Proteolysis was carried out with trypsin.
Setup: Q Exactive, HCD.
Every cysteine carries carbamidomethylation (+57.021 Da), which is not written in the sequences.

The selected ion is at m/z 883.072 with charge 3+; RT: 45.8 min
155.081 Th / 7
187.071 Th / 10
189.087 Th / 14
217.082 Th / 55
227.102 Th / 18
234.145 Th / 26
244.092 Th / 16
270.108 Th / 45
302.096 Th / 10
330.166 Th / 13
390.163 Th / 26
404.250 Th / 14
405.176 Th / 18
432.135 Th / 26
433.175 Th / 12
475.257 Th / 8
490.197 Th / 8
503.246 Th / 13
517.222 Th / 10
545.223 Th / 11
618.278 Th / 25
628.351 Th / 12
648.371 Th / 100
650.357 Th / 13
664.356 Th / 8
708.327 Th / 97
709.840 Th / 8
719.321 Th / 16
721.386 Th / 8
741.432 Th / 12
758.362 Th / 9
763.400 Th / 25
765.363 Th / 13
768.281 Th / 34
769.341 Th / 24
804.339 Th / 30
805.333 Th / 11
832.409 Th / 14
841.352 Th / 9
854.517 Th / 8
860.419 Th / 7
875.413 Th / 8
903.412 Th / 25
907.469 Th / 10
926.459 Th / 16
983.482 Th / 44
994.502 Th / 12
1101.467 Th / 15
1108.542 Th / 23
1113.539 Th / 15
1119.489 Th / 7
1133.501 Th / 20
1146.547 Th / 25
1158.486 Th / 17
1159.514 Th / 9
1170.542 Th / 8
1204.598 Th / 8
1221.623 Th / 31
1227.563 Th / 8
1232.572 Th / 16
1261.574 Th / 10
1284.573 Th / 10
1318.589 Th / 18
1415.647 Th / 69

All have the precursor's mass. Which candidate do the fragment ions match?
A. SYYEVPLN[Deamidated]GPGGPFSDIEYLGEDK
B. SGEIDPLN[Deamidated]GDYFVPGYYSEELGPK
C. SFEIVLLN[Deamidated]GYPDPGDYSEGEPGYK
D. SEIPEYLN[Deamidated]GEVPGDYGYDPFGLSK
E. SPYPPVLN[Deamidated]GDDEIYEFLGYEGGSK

Final answer: D, SEIPEYLN[Deamidated]GEVPGDYGYDPFGLSK. b and y ions that find a matching peak: 0 for A, 0 for B, 0 for C, 17 for D and 2 for E.

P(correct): 95%
Fragment assignments: 648.371 (y6); 708.327 (y13^2); 1415.647 (y13); 217.082 (b2); 270.108 (internal-PGD); 983.482 (y9); 390.163 (internal-PEY); 234.145 (y2); 618.278 (internal-PEYLN[Deamidated]); 1146.547 (y10); 763.400 (y7); 1133.501 (b10); 1318.589 (y12); 227.102 (internal-PE); 719.321 (b6); 926.459 (y8); 1232.572 (b11); 189.087 (a2); 404.250 (y4); 832.409 (b7); 503.246 (internal-IPEY); 330.166 (b3); 302.096 (internal-N[Deamidated]GE); 187.071 (internal-GE); 1261.574 (y11); 155.081 (internal-PG)